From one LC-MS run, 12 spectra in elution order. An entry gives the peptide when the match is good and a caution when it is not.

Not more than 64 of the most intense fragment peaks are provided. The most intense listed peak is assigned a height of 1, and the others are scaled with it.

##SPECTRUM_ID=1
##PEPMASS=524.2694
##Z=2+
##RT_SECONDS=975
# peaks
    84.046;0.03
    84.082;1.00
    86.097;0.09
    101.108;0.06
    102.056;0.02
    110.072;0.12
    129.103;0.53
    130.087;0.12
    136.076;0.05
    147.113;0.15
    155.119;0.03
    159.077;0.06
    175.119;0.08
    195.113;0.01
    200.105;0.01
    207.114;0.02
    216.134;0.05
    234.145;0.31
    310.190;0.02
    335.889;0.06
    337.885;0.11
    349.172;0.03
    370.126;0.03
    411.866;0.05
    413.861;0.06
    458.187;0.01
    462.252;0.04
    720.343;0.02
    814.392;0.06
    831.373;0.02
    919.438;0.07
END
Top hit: KAQEELDSK
Conf.: confident, 99%
Not ruled out: none in contention
Error: -0.1 ppm
Ion assignments: 147.11 (y1); 234.15 (y2); 349.17 (y3); 462.25 (y4); 720.34 (y6); 919.44 (y8); 814.39 (b7); 129.10 (y1-H2O); 130.09 (y1-NH3); 216.13 (y2-H2O); 831.37 (y7-NH3); 310.19 (b3-H2O); 101.11 (a1); 458.19 (int. AQEE); 84.05 (immonium E-H2O); 84.08 (immonium K-NH3); 86.10 (immonium L/I); 102.06 (immonium E)

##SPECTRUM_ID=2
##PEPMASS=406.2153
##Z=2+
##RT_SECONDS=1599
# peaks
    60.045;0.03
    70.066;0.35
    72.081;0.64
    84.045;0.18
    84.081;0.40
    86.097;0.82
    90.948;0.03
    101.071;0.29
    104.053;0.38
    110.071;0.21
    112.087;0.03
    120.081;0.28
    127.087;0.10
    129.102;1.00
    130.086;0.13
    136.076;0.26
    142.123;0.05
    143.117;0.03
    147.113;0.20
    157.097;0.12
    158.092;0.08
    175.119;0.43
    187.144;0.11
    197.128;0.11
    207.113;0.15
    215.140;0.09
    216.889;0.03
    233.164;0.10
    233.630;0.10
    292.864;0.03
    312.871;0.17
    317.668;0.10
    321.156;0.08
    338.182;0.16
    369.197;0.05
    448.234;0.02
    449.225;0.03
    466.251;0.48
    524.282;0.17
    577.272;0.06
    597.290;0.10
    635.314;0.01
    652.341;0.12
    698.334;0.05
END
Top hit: LTMPGHR
Conf.: confident, 99%
Not ruled out: none in contention
Error: -1.2 ppm
Ion assignments: 175.12 (y1); 369.20 (y3); 466.25 (y4); 233.63 (y4++); 597.29 (y5); 698.33 (y6); 215.14 (b2); 158.09 (y1-NH3); 449.23 (y4-NH3); 197.13 (b2-H2O); 187.14 (a2); 70.07 (immonium P); 86.10 (immonium L/I); 104.05 (immonium M); 110.07 (immonium H); 112.09 (immonium R-NH3)

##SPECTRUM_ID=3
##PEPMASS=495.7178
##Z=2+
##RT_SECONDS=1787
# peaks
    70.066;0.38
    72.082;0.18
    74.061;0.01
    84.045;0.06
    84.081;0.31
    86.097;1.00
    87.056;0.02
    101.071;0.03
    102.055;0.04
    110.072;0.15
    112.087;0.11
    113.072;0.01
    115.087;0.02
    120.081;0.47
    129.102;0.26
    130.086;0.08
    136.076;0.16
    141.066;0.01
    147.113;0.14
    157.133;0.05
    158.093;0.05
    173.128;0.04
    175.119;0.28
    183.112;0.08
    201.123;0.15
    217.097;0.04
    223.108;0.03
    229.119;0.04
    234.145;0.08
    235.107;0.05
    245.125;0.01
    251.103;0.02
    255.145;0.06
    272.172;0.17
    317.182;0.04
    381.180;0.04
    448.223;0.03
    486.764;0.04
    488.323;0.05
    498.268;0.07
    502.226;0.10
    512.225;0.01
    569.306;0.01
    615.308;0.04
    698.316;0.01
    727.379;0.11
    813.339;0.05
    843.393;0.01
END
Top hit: LDSYMM[Oxidation]SK
Conf.: probable, 90%
Not ruled out: LDSYM[Oxidation]MSK [unlikely, 5%]
Error: +1.3 ppm
Ion assignments under the best match: 147.11 (y1); 234.15 (y2); 381.18 (y3); 512.23 (y4); 229.12 (b2); 129.10 (y1-H2O); 130.09 (y1-NH3); 317.18 (y3-CH4SO); 448.22 (y4-CH4SO); 698.32 (y6-CH4SO); 201.12 (a2); 84.08 (immonium K-NH3); 86.10 (immonium L/I); 136.08 (immonium Y)

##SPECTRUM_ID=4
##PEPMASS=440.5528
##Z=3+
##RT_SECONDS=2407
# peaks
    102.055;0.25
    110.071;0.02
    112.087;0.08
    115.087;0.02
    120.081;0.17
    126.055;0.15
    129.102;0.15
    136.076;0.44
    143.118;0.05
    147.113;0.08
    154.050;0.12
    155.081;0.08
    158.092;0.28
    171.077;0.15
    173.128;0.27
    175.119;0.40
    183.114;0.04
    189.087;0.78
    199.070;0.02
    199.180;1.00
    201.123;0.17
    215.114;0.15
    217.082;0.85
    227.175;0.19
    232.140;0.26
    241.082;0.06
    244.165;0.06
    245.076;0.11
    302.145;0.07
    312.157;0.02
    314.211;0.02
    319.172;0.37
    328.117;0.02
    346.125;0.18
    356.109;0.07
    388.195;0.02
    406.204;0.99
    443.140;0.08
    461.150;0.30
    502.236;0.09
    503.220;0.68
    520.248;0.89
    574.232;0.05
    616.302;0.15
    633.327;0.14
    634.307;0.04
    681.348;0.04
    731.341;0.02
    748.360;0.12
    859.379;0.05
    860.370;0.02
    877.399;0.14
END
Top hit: TSVLAC[Carbamidomethyl]ANPSGSR
Conf.: likely, 75%
Not ruled out: TSVLAC[Carbamidomethyl]APNSGSR [unlikely, 10%]
Ion assignments under the best match: 175.12 (y1); 319.17 (y3); 406.20 (y4); 189.09 (b2); 158.09 (y1-NH3); 302.15 (y3-NH3); 388.20 (y4-H2O); 171.08 (b2-H2O); 112.09 (immonium R-NH3)

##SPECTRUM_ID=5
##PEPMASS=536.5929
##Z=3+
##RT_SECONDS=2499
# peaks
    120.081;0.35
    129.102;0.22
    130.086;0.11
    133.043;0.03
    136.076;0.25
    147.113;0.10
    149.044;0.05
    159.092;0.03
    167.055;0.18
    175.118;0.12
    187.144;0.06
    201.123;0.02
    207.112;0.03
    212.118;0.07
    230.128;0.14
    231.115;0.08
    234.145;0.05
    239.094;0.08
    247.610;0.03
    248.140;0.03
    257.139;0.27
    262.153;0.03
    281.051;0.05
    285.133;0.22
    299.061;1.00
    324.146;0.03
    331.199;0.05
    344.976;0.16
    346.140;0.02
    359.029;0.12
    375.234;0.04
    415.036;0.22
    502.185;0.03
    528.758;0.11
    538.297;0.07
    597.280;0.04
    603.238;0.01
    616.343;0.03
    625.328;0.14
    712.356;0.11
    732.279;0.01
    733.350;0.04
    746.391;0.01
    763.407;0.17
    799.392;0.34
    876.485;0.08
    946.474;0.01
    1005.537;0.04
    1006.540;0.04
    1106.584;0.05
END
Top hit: HFGC[Carbamidomethyl]TEIFREPSK
Conf.: confident, 99%
Not ruled out: none in contention
Error: +0.4 ppm
Ion assignments: 147.11 (y1); 234.15 (y2); 331.20 (y3); 616.34 (y5); 763.41 (y6); 876.49 (y7); 1005.54 (y8); 1106.58 (y9); 285.13 (b2); 502.19 (b4); 603.24 (b5); 732.28 (b6); 129.10 (y1-H2O); 130.09 (y1-NH3); 746.39 (y6-NH3); 324.15 (b3-H2O); 257.14 (a2); 120.08 (immonium F); 133.04 (immonium C(cam)); 1006.54 (y8 isotope)

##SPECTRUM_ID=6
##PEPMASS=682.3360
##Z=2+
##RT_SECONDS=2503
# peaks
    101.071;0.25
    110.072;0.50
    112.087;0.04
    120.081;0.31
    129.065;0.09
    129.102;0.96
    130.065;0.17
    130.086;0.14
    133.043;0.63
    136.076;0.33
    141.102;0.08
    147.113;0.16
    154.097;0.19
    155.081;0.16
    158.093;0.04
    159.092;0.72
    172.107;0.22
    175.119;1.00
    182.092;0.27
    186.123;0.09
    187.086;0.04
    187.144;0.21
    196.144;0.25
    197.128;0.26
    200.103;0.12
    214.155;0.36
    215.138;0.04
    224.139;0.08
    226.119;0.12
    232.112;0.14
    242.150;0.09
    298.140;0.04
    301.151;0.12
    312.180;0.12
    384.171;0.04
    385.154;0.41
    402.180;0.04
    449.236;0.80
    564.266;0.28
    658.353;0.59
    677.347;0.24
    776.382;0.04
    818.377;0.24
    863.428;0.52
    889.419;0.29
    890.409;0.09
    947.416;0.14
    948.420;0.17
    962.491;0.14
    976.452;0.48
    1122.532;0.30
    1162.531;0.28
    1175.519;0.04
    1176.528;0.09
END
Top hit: QLC[Carbamidomethyl]VWIDHHR
Conf.: confident, 99%
Not ruled out: none in contention
Error: -3.0 ppm
Ion assignments: 175.12 (y1); 312.18 (y2); 449.24 (y3); 564.27 (y4); 677.35 (y5); 863.43 (y6); 962.49 (y7); 1122.53 (y8); 242.15 (b2); 402.18 (b3); 158.09 (y1-NH3); 224.14 (b2-H2O); 384.17 (b3-H2O); 385.15 (b3-NH3); 101.07 (a1); 214.16 (a2); 110.07 (immonium H); 112.09 (immonium R-NH3); 133.04 (immonium C(cam)); 159.09 (immonium W)

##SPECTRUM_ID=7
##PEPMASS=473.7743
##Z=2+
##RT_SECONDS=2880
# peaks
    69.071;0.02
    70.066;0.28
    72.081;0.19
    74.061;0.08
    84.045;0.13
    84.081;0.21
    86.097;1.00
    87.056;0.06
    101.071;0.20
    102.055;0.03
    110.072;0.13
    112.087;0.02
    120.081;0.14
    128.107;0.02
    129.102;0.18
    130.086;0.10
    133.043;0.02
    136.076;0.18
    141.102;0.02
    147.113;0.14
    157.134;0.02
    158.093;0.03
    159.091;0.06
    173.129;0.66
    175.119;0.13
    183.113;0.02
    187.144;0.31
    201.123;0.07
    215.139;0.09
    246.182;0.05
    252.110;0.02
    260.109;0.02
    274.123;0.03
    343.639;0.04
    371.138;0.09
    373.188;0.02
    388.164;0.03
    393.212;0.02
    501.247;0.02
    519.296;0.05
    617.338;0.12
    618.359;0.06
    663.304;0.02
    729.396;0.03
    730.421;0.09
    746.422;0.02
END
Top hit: SLQVC[Carbamidomethyl]LVK
Conf.: confident, 99%
Not ruled out: none in contention
Error: +2.4 ppm
Ion assignments: 147.11 (y1); 246.18 (y2); 519.30 (y4); 618.36 (y5); 746.42 (y6); 201.12 (b2); 129.10 (y1-H2O); 130.09 (y1-NH3); 729.40 (y6-NH3); 183.11 (b2-H2O); 173.13 (a2); 260.11 (int. VC[Carbamidomethyl]); 274.12 (int. C[Carbamidomethyl]L); 373.19 (int. VC[Carbamidomethyl]L); 388.16 (int. QVC[Carbamidomethyl]); 501.25 (int. LQVC[Carbamidomethyl]); 72.08 (immonium V); 84.05 (immonium Q-NH3); 84.08 (immonium K-NH3); 86.10 (immonium L/I); 101.07 (immonium Q); 133.04 (immonium C(cam))

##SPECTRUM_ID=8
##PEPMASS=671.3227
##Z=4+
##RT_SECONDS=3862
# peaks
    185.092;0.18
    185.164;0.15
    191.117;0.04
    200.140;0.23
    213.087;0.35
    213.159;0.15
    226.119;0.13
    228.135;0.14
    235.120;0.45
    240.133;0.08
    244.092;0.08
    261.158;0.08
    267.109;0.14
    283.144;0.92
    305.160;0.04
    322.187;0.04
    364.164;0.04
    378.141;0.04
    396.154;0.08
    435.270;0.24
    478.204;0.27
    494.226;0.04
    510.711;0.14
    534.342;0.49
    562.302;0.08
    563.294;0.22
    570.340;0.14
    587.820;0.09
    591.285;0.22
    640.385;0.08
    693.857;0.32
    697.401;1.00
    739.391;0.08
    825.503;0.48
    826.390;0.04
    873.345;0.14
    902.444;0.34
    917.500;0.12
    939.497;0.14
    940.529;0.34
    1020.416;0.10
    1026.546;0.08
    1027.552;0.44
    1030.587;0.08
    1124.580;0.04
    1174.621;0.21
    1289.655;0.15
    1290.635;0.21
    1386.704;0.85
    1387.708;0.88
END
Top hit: YFEEHPHENIPDFSDKYVIFR
Conf.: confident, 99%
Not ruled out: none in contention
Error: +2.5 ppm
Ion assignments: 322.19 (y2); 435.27 (y3); 534.34 (y4); 697.40 (y5); 825.50 (y6); 940.53 (y7); 1027.55 (y8); 1174.62 (y9); 587.82 (y9++); 1289.66 (y10); 1386.70 (y11); 693.86 (y11++); 305.16 (y2-NH3); 283.14 (a2); 185.09 (int. PD-CO); 185.16 (int. VI-CO); 200.14 (int. NI-CO); 213.09 (int. PD); 213.16 (int. VI); 228.14 (int. NI); 235.12 (int. HP); 244.09 (int. EN); 261.16 (int. IF); 267.11 (int. EH); 364.16 (int. EHP); 378.14 (int. EEH-H2O); 396.15 (int. EEH); 478.20 (int. PHEN); 494.23 (int. SDKY); 591.29 (int. PHENI); 1387.71 (y11 isotope)

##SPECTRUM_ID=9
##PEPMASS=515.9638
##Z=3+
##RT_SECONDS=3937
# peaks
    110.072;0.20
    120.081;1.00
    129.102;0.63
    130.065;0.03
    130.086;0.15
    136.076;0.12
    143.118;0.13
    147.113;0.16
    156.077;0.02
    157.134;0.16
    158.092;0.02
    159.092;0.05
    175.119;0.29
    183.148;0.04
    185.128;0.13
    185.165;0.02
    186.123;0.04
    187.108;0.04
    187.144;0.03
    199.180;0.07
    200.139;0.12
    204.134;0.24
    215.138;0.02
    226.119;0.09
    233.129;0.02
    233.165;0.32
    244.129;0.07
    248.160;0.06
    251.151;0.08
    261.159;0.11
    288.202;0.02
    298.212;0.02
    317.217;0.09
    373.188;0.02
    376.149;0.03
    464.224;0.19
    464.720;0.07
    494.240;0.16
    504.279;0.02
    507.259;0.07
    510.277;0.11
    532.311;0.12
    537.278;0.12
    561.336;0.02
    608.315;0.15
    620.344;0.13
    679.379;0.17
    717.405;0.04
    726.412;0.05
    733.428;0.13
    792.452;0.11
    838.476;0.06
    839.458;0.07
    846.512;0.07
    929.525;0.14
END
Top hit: LFDKIHLFSQLGK
Conf.: confident, 99%
Not ruled out: none in contention
Error: -1.2 ppm
Ion assignments: 147.11 (y1); 204.13 (y2); 317.22 (y3); 532.31 (y5); 679.38 (y6); 792.45 (y7); 929.53 (y8); 261.16 (b2); 504.28 (b4); 129.10 (y1-H2O); 130.09 (y1-NH3); 186.12 (y2-H2O); 187.11 (y2-NH3); 244.13 (b4-NH3++); 233.17 (a2); 251.15 (int. IH); 110.07 (immonium H); 120.08 (immonium F)

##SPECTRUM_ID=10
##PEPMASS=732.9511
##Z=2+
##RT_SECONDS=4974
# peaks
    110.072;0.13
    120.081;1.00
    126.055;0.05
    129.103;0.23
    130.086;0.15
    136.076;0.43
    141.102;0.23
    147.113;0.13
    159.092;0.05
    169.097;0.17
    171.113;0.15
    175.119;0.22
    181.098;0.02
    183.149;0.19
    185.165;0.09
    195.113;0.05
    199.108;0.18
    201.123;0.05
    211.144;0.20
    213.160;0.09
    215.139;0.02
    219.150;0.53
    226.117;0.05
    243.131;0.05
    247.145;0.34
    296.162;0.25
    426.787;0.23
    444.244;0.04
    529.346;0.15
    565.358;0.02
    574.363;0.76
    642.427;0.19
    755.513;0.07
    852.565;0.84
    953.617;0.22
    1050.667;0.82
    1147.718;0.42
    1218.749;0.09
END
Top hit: FVAPPTPLILQLR
Conf.: confident, 99%
Not ruled out: none in contention
Error: +0.8 ppm
Ion assignments: 175.12 (y1); 529.35 (y4); 642.43 (y5); 755.51 (y6); 852.57 (y7); 426.79 (y7++); 953.62 (y8); 1050.67 (y9); 1147.72 (y10); 574.36 (y10++); 1218.75 (y11); 247.15 (b2); 565.36 (y10-H2O++); 219.15 (a2); 141.10 (int. AP-CO); 169.10 (int. AP); 171.11 (int. VA); 181.10 (int. PT-H2O); 183.15 (int. PL-CO); 195.11 (int. PP); 199.11 (int. PT); 211.14 (int. PL); 296.16 (int. PPT); 120.08 (immonium F)

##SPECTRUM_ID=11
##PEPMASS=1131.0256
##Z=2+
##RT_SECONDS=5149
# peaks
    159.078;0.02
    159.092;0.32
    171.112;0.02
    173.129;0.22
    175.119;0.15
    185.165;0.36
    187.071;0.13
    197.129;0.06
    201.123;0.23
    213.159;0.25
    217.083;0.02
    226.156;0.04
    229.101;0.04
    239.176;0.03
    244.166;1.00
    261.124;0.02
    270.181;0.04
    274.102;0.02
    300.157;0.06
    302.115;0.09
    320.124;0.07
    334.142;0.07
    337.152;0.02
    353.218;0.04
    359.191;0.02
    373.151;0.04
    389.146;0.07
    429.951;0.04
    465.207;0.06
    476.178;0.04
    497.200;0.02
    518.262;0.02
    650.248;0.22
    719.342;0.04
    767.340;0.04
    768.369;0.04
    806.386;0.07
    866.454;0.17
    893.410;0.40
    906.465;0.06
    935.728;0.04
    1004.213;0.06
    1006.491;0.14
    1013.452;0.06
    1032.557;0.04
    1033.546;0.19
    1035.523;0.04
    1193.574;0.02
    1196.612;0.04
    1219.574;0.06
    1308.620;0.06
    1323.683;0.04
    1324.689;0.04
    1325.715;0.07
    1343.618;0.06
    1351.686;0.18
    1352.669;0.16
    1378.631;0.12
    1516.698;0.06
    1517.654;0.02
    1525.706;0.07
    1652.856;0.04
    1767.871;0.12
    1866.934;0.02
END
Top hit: VLGESSYFADWISSSC[Carbamidomethyl]LDPK
Conf.: confident, 99%
Not ruled out: none in contention
Error: +0.4 ppm
Ion assignments: 244.17 (y2); 359.19 (y3); 719.34 (y6); 893.41 (y8); 1006.49 (y9); 1378.63 (y12); 1525.71 (y13); 213.16 (b2); 270.18 (b3); 226.16 (y2-H2O); 185.17 (a2); 159.08 (int. GE-CO); 171.11 (int. LG); 173.13 (int. IS-CO); 187.07 (int. GE); 201.12 (int. IS); 217.08 (int. ES); 274.10 (int. GES); 300.16 (int. LGE); 302.12 (int. DW); 334.14 (int. FAD); 373.15 (int. ADW); 389.15 (int. C[Carbamidomethyl]LD); 497.20 (int. YFAD); 159.09 (immonium W)

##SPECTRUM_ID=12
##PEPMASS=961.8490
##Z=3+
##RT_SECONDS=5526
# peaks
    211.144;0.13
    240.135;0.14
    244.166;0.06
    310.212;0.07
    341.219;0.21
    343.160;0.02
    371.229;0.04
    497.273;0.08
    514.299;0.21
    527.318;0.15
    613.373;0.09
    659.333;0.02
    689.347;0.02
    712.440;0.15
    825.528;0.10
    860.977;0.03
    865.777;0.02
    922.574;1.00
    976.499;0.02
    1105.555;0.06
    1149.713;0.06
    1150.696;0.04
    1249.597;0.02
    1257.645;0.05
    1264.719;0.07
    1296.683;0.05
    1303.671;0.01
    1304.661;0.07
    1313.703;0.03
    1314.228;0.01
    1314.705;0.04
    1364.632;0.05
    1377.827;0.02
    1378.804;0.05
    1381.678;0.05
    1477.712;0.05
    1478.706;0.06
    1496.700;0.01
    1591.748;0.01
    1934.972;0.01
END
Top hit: EKIDDEYRVNMILDNLPLVVPIER
Conf.: probable, 90%
Not ruled out: none in contention
Error: +1.4 ppm
Ion assignments: 514.30 (y4); 613.37 (y5); 712.44 (y6); 825.53 (y7); 922.57 (y8); 1149.71 (y10); 1264.72 (y11); 1377.83 (y12); 1313.70 (y22++); 371.23 (b3); 497.27 (y4-NH3); 240.14 (b2-H2O); 211.14 (int. LP); 310.21 (int. PLV); 343.16 (int. LDN)

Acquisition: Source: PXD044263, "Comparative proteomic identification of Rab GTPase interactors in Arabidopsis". The sample was taken from Arabidopsis thaliana. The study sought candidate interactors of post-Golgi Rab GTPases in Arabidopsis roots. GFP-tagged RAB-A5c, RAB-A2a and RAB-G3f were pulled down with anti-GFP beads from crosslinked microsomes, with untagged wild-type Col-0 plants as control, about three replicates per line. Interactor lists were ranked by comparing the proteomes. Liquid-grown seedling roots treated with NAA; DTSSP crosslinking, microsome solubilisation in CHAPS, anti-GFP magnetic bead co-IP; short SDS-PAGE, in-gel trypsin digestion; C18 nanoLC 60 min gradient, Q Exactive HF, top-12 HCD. Sample conditions: strain: Col-0; material: roots; treatment: naphthyl acetic acid; dose: 5 µM; time: 3 days after treatment (17 days growth); medium: 0.3x Murashige and Skoog, 1% sucrose, liquid; extract: anti-GFP co-immunoprecipitation of crosslinked microsomes. Cleaved with trypsin.